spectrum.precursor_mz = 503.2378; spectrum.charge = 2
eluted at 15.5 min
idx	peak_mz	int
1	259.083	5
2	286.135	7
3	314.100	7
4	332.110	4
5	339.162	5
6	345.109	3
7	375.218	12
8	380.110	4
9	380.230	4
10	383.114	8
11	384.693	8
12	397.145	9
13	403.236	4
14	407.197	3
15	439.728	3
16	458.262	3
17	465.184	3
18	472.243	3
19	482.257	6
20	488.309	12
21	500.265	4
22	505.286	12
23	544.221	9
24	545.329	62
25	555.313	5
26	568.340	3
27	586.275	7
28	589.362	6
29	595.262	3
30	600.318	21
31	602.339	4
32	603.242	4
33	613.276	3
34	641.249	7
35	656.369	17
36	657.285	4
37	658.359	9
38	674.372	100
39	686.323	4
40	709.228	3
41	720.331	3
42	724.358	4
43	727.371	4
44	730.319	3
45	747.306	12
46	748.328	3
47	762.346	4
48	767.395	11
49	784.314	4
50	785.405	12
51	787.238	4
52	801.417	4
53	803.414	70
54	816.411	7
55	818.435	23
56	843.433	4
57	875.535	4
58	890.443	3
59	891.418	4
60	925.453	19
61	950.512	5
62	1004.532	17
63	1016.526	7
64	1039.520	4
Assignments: 314.100 [b3-H2O], 332.110 [b3], 375.218 [y3], 488.309 [y4], 545.329 [y5], 656.369 [y6-H2O], 674.372 [y6], 785.405 [y7-H2O], 803.414 [y7], 890.443 [y8]
Putative IDs:
- DSEEGLDLK (confidence 99%)
PTMs: none; Monoisotopic mass: 1004.4662 Da; Precursor mass error: -5.1 ppm; Intensity explained: 47%; Backbone bonds with an ion: 6 of 8; Neutral mass: 1004.461 Da; Termini: one end was not made by the enzyme; Residues the ladder does not order: D7-K9

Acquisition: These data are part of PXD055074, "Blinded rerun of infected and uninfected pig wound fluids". The sample was sourced from Sus scrofa domesticus. The sample: material: wound fluid from dressing; time: 24 hours post infection (day 1); extract: endogenous peptides (30 kDa filtrate). Enzyme used for proteolysis: trypsin. Instrument for these spectra: timsTOF HT.